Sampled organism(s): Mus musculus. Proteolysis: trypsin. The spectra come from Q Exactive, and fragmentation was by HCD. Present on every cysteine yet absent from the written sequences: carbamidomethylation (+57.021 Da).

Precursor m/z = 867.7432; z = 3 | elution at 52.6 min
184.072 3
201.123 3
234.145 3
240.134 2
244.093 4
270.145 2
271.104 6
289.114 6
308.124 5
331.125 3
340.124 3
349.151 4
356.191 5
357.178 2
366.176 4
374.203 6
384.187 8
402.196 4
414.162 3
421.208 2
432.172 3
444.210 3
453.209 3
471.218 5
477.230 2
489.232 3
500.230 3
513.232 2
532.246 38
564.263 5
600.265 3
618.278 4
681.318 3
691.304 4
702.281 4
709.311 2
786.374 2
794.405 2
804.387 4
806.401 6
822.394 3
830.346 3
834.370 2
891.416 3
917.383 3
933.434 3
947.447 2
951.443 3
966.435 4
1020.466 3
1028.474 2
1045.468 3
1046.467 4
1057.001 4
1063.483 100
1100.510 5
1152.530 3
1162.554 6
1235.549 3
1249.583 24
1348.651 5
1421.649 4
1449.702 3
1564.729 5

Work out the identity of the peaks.
234.145 is y2, 477.230 is y4, 564.263 is y5, 806.401 is y6, 966.435 is y7, 1063.483 is y8, 532.246 is y8++, 1162.554 is y9, 1249.583 is y10, 1348.651 is y11, 1449.702 is y12, 1564.729 is y13, 1028.474 is y17++, 1057.001 is y18++, 1100.510 is y19++, 289.114 is b4, 402.196 is b5, 489.232 is b6, 709.311 is b8, 822.394 is b9, 1152.530 is b12, 1045.468 is y8-H2O, 1046.467 is y8-NH3, 184.072 is b3-H2O, 271.104 is b4-H2O, 384.187 is b5-H2O, 471.218 is b6-H2O, 691.304 is b8-H2O, 804.387 is b9-H2O, 891.416 is b10-H2O, 1020.466 is b11-NH3, 1235.549 is b13-H2O, 1421.649 is b15-H2O, 374.203 is a5, 681.318 is a8, 794.405 is a9, 201.123 is int. SL, 244.093 is int. QD, 308.124 is int. SGY, 331.125 is int. SQD, 421.208 is int. LSGY, 432.172 is int. SQDT, 444.210 is int. LSQD, 500.230 is int. PCK[+114.0429], 830.346 is int. PCK[+114.0429]SDQ

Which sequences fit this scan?
GSGSLSGYLSQDTVSVPCK[+114.0429]SDQSK (0.99)

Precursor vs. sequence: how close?
Theory gives m/z 867.7414; the error is then +2.1 ppm.

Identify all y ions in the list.
y2, y4, y5, y6, y7, y8, y9, y10, y11, y12, y13, y17, y18 and y19.